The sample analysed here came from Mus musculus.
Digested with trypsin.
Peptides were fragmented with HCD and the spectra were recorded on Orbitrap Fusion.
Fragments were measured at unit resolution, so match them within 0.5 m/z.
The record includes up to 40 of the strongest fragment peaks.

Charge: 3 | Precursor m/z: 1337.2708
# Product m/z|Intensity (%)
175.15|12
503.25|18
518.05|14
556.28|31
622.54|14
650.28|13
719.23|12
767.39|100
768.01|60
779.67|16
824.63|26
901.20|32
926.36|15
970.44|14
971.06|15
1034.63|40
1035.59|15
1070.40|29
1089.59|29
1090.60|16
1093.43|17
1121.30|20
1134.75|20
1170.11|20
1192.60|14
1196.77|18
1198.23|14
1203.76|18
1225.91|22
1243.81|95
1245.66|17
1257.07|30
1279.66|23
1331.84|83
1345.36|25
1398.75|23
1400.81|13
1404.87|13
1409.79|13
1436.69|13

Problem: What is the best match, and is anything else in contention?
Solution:
- (pyro)-QMPYFGEKEVEMYQGAAQYENPPHIYALADSMYR, 0.99

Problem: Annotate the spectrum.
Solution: y1+ = 175.15, b4+ = 503.25, y4+ = 556.28, b5+ = 650.28, y12++ = 719.23, y13++ = 767.39, y14++ = 824.63, b15++ = 901.20, y8+ = 926.36, y16++ = 970.44, y17++ = 1034.63, y18++ = 1070.40, y9+ = 1089.59, y9+ 13C = 1090.60, b9+ = 1093.43, y29+++ = 1121.30, y30+++ = 1170.11, b10+ = 1192.60, y21++ = 1198.23, y22++ or b33+++ = 1279.66, y23++ = 1345.36, y24-H2O++ = 1400.81, b24++ = 1404.87, y24++ = 1409.79, y12+ = 1436.69

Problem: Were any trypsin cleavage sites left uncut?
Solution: Yes: after K8 (1 in all).